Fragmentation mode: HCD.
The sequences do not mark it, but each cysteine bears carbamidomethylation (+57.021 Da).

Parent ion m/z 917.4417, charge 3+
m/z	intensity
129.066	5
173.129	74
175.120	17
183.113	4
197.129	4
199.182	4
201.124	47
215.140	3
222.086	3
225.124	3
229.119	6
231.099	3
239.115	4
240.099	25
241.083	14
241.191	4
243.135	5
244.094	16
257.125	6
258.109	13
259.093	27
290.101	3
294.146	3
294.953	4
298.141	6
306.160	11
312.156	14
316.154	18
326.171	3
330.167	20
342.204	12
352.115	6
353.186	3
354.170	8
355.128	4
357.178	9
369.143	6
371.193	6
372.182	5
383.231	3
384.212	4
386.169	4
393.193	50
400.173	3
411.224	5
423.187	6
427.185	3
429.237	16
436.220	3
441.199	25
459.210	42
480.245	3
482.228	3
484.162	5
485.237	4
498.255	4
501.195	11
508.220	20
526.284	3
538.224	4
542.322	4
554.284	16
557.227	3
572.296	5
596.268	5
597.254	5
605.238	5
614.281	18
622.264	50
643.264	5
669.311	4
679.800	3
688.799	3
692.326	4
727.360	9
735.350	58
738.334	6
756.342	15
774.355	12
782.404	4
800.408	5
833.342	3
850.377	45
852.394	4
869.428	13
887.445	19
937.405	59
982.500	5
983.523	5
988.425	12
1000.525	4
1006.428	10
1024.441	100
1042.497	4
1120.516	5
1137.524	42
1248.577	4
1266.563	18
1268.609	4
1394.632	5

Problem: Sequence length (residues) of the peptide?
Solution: Residues: 24.

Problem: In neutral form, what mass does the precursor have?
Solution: Take the m/z, subtract 1.00728, multiply what remains by 3, and you get 2749.303 Da.

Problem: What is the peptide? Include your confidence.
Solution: SIEEISDLILDQQELSSDLNDSMR, 99%

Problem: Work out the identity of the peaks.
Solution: 175.120 -> y1; 306.160 -> y2; 393.193 -> y3; 508.220 -> y4; 622.264 -> y5; 735.350 -> y6; 850.377 -> y7; 937.405 -> y8; 1024.441 -> y9; 1137.524 -> y10; 1266.563 -> y11; 1394.632 -> y12; 201.124 -> b2; 330.167 -> b3; 459.210 -> b4; 572.296 -> b5; 774.355 -> b7; 887.445 -> b8; 1000.525 -> b9; 605.238 -> y5-17; 833.342 -> y7-17; 1006.428 -> y9-18; 183.113 -> b2-18; 312.156 -> b3-18; 441.199 -> b4-18; 554.284 -> b5-18; 756.342 -> b7-18; 869.428 -> b8-18; 173.129 -> a2; 215.140 -> int. IE-28; 225.124 -> int. IE-18; 229.119 -> int. DL; 231.099 -> int. EE-28; 240.099 -> int. QE-18; 241.083 -> int. EE-18; 243.135 -> int. IE; 244.094 -> int. DQ; 257.125 -> int. QQ; 258.109 -> int. QE; 259.093 -> int. EE; 290.101 -> int. SSD; 298.141 -> int. ISD-18; 316.154 -> int. ISD; 342.204 -> int. DLI; 353.186 -> int. QEL-18; 357.178 -> int. LDQ; 371.193 -> int. QEL; 386.169 -> int. QQE; 429.237 -> int. ISDL; 485.237 -> int. LDQQ; 501.195 -> int. DQQE

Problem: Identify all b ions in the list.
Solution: b2, b3, b4, b5, b7, b8 and b9.

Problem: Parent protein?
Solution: Electroneutral sodium bicarbonate exchanger 1 (SLC4A8, Q2Y0W8), residues 186 to 209.

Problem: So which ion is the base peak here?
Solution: The peak at m/z 1024.441 is the ion y9, which here means the last 9 residues (SSDLNDSMR), charge 1+.

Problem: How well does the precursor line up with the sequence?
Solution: With a calculated m/z of 917.4394, the error comes to +2.5 ppm.